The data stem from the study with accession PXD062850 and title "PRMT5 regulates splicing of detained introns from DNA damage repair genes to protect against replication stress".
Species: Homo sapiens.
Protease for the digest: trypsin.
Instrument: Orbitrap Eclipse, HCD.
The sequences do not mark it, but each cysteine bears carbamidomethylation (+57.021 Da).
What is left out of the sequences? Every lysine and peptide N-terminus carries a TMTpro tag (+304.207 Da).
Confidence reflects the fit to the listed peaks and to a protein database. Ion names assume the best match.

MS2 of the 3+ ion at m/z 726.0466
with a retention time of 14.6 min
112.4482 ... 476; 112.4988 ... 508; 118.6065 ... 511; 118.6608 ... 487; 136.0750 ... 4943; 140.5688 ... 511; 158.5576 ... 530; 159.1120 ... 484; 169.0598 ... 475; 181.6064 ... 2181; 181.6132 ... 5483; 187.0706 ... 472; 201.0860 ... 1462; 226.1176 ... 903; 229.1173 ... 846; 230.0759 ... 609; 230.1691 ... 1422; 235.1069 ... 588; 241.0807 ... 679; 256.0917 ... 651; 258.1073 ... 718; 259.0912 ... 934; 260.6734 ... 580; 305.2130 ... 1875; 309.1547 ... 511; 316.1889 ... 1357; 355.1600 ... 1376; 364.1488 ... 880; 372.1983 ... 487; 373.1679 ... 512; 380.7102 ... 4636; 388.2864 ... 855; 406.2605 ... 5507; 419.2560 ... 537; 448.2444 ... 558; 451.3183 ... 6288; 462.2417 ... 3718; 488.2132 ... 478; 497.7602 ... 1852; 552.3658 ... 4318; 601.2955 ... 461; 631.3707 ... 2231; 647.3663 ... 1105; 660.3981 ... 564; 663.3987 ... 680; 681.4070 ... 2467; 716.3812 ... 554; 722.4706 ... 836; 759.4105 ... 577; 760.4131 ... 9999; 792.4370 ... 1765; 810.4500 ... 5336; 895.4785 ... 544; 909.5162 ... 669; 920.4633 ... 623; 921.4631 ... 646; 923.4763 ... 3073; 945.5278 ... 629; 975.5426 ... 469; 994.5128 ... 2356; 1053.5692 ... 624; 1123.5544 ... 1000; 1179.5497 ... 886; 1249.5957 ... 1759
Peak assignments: 451.3183 y1, 552.3658 y2, 681.4070 y3, 810.4500 y4, 909.5162 y5, 1053.5692 y7, 406.2605 b1, 631.3707 b3, 760.4131 b4, 923.4763 b5, 994.5128 b6, 1123.5544 b7, 663.3987 y3-H2O, 792.4370 y4-H2O, 1249.5957 b9-H2O, 895.4785 a5, 169.0598 EG-H2O internal, 187.0706 EG internal, 201.0860 AE internal, 226.1176 PQ internal, 229.1173 VE internal, 235.1069 YA internal, 241.0807 EE-H2O internal, 258.1073 QE internal, 259.0912 EE internal, 355.1600 PQE internal, 364.1488 EYA internal, 373.1679 EGSV internal, 136.0750 Y immonium, 305.2130 whole tag
Leading candidate: TPQEYAEGSVEETK
Reliability: 99%
Other possibilities: none in contention
Elemental formula: C82[13C]14H152N18[15N]4O34; Cleavages seen: 11 of 13; Stretches of unproven order: P2-Q3, G8-S9